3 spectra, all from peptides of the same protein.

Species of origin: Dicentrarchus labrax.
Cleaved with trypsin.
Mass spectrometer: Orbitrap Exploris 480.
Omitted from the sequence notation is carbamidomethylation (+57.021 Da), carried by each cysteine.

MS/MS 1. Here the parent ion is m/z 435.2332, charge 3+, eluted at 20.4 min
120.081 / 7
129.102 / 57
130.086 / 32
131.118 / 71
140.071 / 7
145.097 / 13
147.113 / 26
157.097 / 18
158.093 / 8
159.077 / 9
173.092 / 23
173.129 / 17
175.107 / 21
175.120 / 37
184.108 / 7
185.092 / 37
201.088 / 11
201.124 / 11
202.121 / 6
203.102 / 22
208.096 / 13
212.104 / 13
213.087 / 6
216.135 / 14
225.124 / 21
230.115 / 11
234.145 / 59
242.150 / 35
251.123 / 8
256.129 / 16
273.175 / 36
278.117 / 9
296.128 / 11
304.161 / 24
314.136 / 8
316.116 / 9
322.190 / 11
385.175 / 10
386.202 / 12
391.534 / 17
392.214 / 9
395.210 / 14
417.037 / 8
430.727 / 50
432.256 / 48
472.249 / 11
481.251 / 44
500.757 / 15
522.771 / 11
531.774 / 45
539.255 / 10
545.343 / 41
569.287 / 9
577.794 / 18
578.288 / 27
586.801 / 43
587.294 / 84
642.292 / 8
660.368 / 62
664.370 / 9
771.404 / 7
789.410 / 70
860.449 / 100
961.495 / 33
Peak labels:
TA-CO internal 145.097
y1-NH3+ 158.093
TA internal 173.092
TT-CO internal 175.107
y1+ 175.120
TT-H2O internal 185.092
AE internal 201.088
QT-CO internal 202.121
TT internal 203.102
QT-H2O internal 212.104
b2-NH3+ 225.124
QT internal 230.115
b2+ 242.150
y4++ 273.175
y2+ 304.161
AED internal 316.116
y6-H2O++ 386.202
y6++ 395.210
y7++ 430.727
y3+ 432.256
y8-H2O++ 472.249
y8++ 481.251
y9-H2O++ 522.771
y9++ 531.774
y4+ 545.343
y10-H2O++ 586.801
y10-NH3++ 587.294
y5+ 660.368
y6-H2O+ 771.404
y6+ 789.410
y7+ 860.449
y8+ 961.495
Suggested sequence: IQTTAEDIKER [99%]

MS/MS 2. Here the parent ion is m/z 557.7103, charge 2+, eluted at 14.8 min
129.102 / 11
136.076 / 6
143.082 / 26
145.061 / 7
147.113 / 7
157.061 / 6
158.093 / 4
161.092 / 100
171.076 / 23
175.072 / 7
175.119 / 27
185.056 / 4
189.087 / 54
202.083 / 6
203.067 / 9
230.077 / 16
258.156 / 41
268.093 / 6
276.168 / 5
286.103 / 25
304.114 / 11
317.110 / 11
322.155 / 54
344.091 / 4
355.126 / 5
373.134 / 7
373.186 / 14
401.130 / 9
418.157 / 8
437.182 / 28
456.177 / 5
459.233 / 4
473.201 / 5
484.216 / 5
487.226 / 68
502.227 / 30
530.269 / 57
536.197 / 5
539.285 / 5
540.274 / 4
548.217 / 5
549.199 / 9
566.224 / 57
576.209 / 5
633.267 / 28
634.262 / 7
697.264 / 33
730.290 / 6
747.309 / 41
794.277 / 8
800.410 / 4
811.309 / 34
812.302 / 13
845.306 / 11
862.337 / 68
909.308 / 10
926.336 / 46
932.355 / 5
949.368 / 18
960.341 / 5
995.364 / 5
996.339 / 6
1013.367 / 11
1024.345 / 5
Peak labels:
y1-NH3+ 158.093
a2+ 161.092
b2-H2O+ 171.076
SD-CO internal 175.072
y1+ 175.119
SD-H2O internal 185.056
b2+ 189.087
DN-CO internal 202.083
SD internal 203.067
DN internal 230.077
y2-CH4SO+ 258.156
b3-H2O+ 286.103
b3+ 304.114
SDN internal 317.110
y2+ 322.155
y3-CH4SO+ 373.186
b4-NH3+ 401.130
b4+ 418.157
y3+ 437.182
y4-CH4SO+ 502.227
y4-H2O+ 548.217
b5+ 549.199
y4+ 566.224
y5-CH4SO+ 633.267
y5+ 697.264
y6-CH4SO+ 747.309
y6-NH3+ 794.277
y6+ 811.309
y7-CH4SO+ 862.337
y7-NH3+ 909.308
y7+ 926.336
y8-CH4SO+ 949.368
y8-H2O+ 995.364
y8-NH3+ 996.339
y8+ 1013.367
Suggested sequence: TSDNMEDM[Oxidation]R [99%]

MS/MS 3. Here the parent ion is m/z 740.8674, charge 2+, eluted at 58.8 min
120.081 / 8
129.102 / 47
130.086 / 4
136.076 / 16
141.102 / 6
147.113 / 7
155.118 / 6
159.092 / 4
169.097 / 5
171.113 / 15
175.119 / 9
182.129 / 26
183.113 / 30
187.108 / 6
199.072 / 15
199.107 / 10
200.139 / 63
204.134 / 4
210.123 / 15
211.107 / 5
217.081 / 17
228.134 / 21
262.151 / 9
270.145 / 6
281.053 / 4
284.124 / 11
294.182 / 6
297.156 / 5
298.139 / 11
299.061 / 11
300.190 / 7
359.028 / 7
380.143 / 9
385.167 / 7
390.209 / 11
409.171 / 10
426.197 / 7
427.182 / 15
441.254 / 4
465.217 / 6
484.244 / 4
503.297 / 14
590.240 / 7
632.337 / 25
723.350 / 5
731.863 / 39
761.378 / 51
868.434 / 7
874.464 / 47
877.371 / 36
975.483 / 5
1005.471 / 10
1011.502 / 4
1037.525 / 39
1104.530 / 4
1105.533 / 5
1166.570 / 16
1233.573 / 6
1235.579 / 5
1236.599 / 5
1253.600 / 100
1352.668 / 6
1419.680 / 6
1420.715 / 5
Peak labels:
immonium Y 136.076
VS-H2O internal 169.097
y1+ 175.119
VS internal 187.108
SE-H2O internal 199.072
a2+ 200.139
b2-H2O+ 210.123
b2-NH3+ 211.107
SE internal 217.081
b2+ 228.134
y2+ 262.151
b3-H2O+ 297.156
b3-NH3+ 298.139
SEY internal 380.143
y3+ 390.209
b4-H2O+ 426.197
b4-NH3+ 427.182
y4+ 503.297
b5-NH3+ 590.240
y5+ 632.337
precursor-H2O++ 731.863
y6+ 761.378
y7+ 874.464
y8+ 1037.525
y9+ 1166.570
y10+ 1253.600
y11+ 1352.668
Suggested sequence: QVSEYLEEIQSR [99%]
Looks chimeric with: TPADVTTLSVEVKPEADCTGK, charge 3, m/z 740.03; its peaks: y1+ 147.113, b2+ 199.107, y2+ 204.134, b3+ 270.145, y4+ 465.217, b5+ 484.244, y8+ 877.371, y9+ 1005.471, y10+ 1104.530, y11+ 1233.573, y13+ 1419.680

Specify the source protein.
Apolipoprotein Ea (apoea, A0A8C4E134).

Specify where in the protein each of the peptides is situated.
QVSEYLEEIQSR (162-173), TSDNMEDMR (174-182), IQTTAEDIKER (218-228).

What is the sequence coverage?
32 of 257 residues; coverage 12%.